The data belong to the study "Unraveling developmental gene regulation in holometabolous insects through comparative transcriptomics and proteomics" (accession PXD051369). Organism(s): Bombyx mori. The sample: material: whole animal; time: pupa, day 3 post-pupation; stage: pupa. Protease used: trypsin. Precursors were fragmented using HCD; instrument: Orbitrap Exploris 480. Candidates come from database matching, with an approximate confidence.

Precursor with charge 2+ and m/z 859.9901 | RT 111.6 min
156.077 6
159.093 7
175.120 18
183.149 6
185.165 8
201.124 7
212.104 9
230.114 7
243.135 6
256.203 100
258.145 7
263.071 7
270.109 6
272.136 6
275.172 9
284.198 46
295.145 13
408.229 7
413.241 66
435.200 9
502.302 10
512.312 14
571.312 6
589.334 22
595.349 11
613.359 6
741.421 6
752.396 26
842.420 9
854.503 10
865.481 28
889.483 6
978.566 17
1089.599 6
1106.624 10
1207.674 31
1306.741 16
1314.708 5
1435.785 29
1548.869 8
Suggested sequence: (cam)-ILEVTQILYSNIQK (85%)
Chemical formula: C78H131N19O24
Precursor mass error: +2.4 ppm
Share of listed intensity explained: 82%
Bond coverage: 11 of 13
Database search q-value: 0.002
Residues the ladder does not order: N11-I12, Q13-K14
What each peak is: 201.124: int. VT; 212.104: int. TQ-H2O; 230.114: int. TQ; 243.135: int. LE; 256.203: a2; 258.145: y2-NH3; 275.172: y2; 284.198: b2; 413.241: b3; 502.302: y4; 512.312: b4; 589.334: y5; 595.349: b5-H2O; 613.359: b5; 741.421: b6; 752.396: y6; 854.503: b7; 865.481: y7; 978.566: y8; 1089.599: y9-NH3; 1106.624: y9; 1207.674: y10; 1306.741: y11; 1314.708: b11-NH3; 1435.785: y12; 1548.869: y13